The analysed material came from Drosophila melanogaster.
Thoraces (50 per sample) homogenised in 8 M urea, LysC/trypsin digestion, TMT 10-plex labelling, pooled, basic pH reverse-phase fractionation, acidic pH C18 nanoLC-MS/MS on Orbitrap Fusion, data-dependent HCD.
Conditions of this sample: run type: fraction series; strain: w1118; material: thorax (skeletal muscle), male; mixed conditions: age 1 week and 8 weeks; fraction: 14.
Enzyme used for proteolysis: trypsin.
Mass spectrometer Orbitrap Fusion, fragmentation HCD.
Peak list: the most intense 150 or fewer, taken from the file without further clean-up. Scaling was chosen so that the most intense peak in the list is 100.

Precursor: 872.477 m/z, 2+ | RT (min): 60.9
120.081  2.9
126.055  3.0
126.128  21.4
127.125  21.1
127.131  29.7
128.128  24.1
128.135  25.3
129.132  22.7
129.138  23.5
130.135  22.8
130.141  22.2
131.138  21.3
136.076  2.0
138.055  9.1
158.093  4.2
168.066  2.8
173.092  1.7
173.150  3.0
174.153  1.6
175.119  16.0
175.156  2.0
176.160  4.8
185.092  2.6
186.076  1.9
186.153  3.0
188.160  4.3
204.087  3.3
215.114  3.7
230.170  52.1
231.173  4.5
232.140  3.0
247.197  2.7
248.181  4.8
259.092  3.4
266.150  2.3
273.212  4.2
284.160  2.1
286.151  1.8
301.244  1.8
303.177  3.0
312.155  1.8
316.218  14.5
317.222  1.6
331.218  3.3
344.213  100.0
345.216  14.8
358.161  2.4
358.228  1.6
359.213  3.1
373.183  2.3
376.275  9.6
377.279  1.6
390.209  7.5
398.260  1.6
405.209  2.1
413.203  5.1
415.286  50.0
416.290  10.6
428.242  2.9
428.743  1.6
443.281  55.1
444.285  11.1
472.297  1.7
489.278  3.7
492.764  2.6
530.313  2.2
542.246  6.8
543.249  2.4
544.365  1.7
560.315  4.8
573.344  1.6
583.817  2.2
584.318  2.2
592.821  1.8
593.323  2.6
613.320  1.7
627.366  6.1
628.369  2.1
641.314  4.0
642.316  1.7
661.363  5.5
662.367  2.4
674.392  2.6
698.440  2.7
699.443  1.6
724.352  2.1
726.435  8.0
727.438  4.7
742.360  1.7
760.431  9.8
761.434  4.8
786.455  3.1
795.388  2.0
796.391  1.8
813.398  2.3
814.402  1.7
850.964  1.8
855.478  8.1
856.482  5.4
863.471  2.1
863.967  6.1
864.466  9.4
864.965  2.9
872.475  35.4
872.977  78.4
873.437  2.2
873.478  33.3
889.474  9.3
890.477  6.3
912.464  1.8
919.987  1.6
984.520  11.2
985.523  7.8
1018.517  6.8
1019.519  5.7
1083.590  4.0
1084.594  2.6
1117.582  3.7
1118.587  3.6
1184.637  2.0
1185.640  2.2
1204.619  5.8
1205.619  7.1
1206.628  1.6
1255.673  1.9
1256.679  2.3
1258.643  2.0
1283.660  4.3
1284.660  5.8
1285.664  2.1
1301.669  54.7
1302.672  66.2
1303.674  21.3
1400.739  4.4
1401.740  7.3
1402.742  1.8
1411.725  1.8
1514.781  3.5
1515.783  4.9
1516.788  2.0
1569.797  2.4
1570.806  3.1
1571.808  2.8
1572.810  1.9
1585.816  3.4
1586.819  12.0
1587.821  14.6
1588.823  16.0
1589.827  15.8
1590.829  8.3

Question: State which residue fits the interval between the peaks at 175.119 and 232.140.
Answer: Taking the difference yields 57.021, in agreement with glycine (G), residue mass 57.021.

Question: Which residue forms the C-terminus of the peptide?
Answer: R = arginine.

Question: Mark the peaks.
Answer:
175.119 → y1
232.140 → y2
303.177 → y3
390.209 → y4
489.278 → y5
560.315 → y6
661.363 → y7
760.431 → y8
889.474 → y9
1018.517 → y10
1117.582 → y11
1204.619 → y12
1301.669 → y13
1400.739 → y14
344.213 → b1
443.281 → b2
627.366 → b4
726.435 → b5
855.478 → b6
984.520 → b7
1083.590 → b8
1184.637 → b9
1255.673 → b10
158.093 → y1-NH3
215.114 → y2-NH3
286.151 → y3-NH3
373.183 → y4-NH3
1283.660 → y13-H2O
316.218 → a1
415.286 → a2
698.440 → a5
863.471 → precursor-H2O^2
863.967 → precursor-NH3^2
872.475 → precursor^2
173.092 → TA internal
185.092 → PS internal
259.092 → EE internal
266.150 → VPS-H2O internal
284.160 → VPS internal
358.161 → VEE internal
413.203 → PSVE internal
542.246 → PSVEE internal
641.314 → PSVEEV internal
230.170 → intact tag
126.128 → tag reporter
127.125 → tag reporter
127.131 → tag reporter
128.128 → tag reporter
128.135 → tag reporter
129.132 → tag reporter
129.138 → tag reporter
130.135 → tag reporter
130.141 → tag reporter
131.138 → tag reporter
231.173 → intact tag isotope
317.222 → a1 isotope
345.216 → b1 isotope
416.290 → a2 isotope
444.285 → b2 isotope
543.249 → PSVEE internal isotope
628.369 → b4 isotope
642.316 → PSVEEV internal isotope
662.367 → y7 isotope
699.443 → a5 isotope
727.438 → b5 isotope
761.434 → y8 isotope
856.482 → b6 isotope
864.466 → precursor-NH3^2 isotope
864.965 → precursor-NH3^2 2nd isotope
890.477 → y9 isotope
985.523 → b7 isotope
1019.519 → y10 isotope
1084.594 → b8 isotope
1118.587 → y11 isotope
1185.640 → b9 isotope
1205.619 → y12 isotope
1206.628 → y12 2nd isotope
1256.679 → b10 isotope
1284.660 → y13-H2O isotope
1285.664 → y13-H2O 2nd isotope
1302.672 → y13 isotope
1303.674 → y13 2nd isotope
1401.740 → y14 isotope
1402.742 → y14 2nd isotope

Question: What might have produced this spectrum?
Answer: [TMT6plex]-NVPSVEEVTAVSAGR
Confidence: firm
Could also be: none close

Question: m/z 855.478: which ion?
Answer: The signal at m/z 855.478 corresponds to b6, namely the first 6 residues (NVPSVE), charge 1+.